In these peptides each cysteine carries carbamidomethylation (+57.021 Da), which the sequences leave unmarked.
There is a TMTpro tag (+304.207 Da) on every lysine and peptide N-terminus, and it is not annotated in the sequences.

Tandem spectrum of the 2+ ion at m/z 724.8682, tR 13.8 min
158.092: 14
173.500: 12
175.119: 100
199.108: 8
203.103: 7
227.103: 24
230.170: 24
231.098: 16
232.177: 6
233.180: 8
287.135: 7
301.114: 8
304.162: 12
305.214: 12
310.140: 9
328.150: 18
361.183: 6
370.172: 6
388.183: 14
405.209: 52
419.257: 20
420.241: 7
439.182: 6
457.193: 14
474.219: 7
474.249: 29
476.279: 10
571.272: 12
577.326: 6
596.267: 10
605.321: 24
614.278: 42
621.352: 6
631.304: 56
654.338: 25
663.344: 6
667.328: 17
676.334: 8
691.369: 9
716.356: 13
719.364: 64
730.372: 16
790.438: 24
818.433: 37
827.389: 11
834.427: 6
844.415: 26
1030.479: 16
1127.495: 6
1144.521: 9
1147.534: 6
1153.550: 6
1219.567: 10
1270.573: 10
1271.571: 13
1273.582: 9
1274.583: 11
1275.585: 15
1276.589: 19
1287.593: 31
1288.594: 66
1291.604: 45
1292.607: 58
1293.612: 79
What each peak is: 158.092 is y1-NH3, 175.119 is y1, 199.108 is PE-CO internal, 203.103 is ET-CO internal, 227.103 is PE internal, 231.098 is ET internal, 287.135 is y2-NH3, 301.114 is GEN internal, 304.162 is y2, 305.214 is tag ion, 310.140 is PET-H2O internal, 328.150 is PET internal, 388.183 is y3-NH3, 405.209 is y3, 419.257 is b1, 457.193 is PETE internal, 476.279 is b2, 577.326 is a3, 605.321 is b3, 614.278 is y5-NH3, 631.304 is y5, 691.369 is a4, 716.356 is precursor-NH3^2+, 719.364 is b4, 730.372 is y6, 790.438 is a5, 818.433 is b5, 827.389 is y7-NH3, 844.415 is y7, 1030.479 is y9
Putative peptide: NGENVPETER [99%]
Monoisotopic mass: 1447.7228 Da; Error: -0.6 ppm; Explained intensity: 54%; Cleavages seen: 8 of 9; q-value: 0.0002; Protein: Kinesin heavy chain isoform 5A (Kif5a, Q6QLM7); Neutral mass: 1447.722 Da

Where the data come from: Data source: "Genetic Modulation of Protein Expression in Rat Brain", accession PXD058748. The sample material stems from Rattus norvegicus. Sample conditions: material: whole brain. Proteins were subjected to digestion with trypsin. Acquisition: HCD on Orbitrap Fusion.